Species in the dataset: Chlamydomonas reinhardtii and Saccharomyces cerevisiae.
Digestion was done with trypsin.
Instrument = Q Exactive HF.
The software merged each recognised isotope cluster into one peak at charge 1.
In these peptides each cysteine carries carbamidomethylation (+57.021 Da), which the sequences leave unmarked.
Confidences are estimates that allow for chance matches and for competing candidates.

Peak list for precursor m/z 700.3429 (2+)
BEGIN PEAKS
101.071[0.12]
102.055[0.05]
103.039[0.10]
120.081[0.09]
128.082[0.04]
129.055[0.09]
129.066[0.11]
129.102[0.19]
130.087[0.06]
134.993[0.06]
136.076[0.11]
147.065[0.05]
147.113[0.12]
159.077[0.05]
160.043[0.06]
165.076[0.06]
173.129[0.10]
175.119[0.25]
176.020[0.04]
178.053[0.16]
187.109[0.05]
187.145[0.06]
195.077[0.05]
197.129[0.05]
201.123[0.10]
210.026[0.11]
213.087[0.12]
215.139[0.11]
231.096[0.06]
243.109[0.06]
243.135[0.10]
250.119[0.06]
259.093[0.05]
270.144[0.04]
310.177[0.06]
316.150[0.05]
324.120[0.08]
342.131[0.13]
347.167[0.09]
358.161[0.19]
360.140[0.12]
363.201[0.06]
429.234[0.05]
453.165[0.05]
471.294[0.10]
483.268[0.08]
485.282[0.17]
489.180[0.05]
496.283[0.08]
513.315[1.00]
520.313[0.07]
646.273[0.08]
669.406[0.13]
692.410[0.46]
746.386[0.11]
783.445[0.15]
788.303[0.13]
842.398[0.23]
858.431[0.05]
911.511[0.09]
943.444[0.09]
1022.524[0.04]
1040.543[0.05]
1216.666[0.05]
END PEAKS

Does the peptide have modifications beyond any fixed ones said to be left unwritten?
Yes. Reportable: acetylation on the N-terminus.

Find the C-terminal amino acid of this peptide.
R = arginine.

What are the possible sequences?
[Acetyl]-STEEQNGVPLQR
Certainty: 99%

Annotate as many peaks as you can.
513.315 y4; 175.119 y1; 783.445 y7; 669.406 y6; 788.303 b7; 342.131 b3-H2O; 101.071 imm. Q; 213.087 b2-H2O; 360.140 b3; 911.511 y8; 496.283 y4-NH3; 231.096 b2; 102.055 a1; 489.180 b4; 1040.543 y9; 1022.524 y9-H2O

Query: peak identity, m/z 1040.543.
That's y9 at m/z 1040.543, in other words the last 9 residues (EQNGVPLQR), charge 1+.

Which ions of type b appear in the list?
b2, b3, b4 and b7.

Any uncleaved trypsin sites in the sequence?
None were missed.